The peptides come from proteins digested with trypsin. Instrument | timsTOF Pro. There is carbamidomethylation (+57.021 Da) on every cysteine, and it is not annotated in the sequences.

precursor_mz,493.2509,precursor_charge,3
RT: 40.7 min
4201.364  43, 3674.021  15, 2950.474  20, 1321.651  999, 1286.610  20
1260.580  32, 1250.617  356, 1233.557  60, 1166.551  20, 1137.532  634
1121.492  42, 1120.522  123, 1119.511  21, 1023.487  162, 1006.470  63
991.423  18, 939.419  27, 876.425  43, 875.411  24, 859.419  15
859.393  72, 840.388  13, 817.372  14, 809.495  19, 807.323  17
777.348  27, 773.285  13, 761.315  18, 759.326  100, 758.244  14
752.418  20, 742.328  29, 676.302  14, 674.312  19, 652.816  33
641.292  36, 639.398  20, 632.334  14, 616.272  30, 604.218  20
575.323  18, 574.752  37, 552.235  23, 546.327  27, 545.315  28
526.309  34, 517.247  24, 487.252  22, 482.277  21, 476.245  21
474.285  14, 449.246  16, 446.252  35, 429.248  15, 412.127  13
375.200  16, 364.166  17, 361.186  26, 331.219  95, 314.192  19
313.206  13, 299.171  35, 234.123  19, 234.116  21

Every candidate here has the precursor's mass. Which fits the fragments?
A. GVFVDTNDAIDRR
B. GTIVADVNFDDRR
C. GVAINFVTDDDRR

The peptide is GVAINFVTDDDRR (C). Ion types: b and y; matched: 3 for A, 2 for B and 9 for C.

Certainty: secure
Ion assignments:
| m/z | ion |
|---|---|
| 331.22 | y2 |
| 446.25 | y3 |
| 676.30 | y5 |
| 777.35 | y6 |
| 876.43 | y7 |
| 1023.49 | y8 |
| 1137.53 | y9 |
| 1250.62 | y10 |
| 1321.65 | y11 |
| 314.19 | y2-NH3 |
| 859.39 | y7-NH3 |
| 1006.47 | y8-NH3 |
| 1119.51 | y9-H2O |
| 652.82 | y11-NH3²⁺ |
| 1286.61 | b12-NH3 |
| 487.25 | precursor-H2O³⁺ |
| 299.17 | int(AIN) |
| 361.19 | int(NFV) |